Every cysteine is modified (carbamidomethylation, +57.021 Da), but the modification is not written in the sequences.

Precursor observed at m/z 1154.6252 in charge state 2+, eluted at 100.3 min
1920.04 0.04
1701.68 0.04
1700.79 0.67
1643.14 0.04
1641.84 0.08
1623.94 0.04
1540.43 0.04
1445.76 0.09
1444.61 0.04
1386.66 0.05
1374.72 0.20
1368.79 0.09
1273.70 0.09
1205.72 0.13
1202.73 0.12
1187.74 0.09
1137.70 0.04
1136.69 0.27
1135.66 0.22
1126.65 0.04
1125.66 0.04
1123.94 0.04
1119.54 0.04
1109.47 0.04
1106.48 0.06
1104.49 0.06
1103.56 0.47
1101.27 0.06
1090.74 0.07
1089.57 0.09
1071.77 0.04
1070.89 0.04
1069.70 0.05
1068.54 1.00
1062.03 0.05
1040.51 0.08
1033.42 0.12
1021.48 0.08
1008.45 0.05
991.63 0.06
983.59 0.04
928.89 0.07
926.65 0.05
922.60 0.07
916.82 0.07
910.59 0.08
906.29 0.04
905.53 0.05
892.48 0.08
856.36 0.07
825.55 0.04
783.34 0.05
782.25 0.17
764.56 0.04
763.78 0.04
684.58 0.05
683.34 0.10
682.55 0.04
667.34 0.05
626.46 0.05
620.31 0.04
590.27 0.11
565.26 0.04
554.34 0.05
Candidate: ATPGPALPSAATAVPTTSSQLIEK (90%)
Modified residues: none
Formula: C101H170N26O35
Mass error: +1.6 ppm
Intensity explained: 54%
Cleavages seen: 10 of 23
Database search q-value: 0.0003
Neutral mass: 2307.236 Da
What each peak is:
- b7-18, 590.27
- y8, 905.53
- y20^2, 991.63
- y22^2, 1068.54
- b13-17, 1089.57
- b13-17 M+1, 1090.74
- y10, 1103.56
- y10 M+1, 1104.49
- b13, 1106.48
- b14-18, 1187.74
- y11, 1202.73
- b14, 1205.72
- y12, 1273.70
- y13, 1374.72
- b16-17, 1386.66
- y14, 1445.76
- y17, 1700.79
- y17 M+1, 1701.68
- b21, 1920.04

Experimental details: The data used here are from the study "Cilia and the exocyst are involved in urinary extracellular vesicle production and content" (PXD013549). Taxonomy: Canis lupus familiaris. The study asks how the exocyst subunit Exoc5, needed for ciliogenesis, affects the number and protein content of extracellular vesicles released by kidney tubule (MDCK) cells. Vesicles from control, Exoc5 knockdown and EXOC5 overexpressing MDCK cells, each in triplicate, were analysed by shotgun proteomics. The sample: strain: MDCK; material: extracellular vesicles from conditioned medium; medium: MEM with 5% exosome-depleted FBS; extract: ultracentrifugation pellet, tryptic digest. Digestion: trypsin. MS/MS acquired on LTQ Orbitrap Elite. Low-resolution MS/MS; allow 0.5 m/z on fragment masses.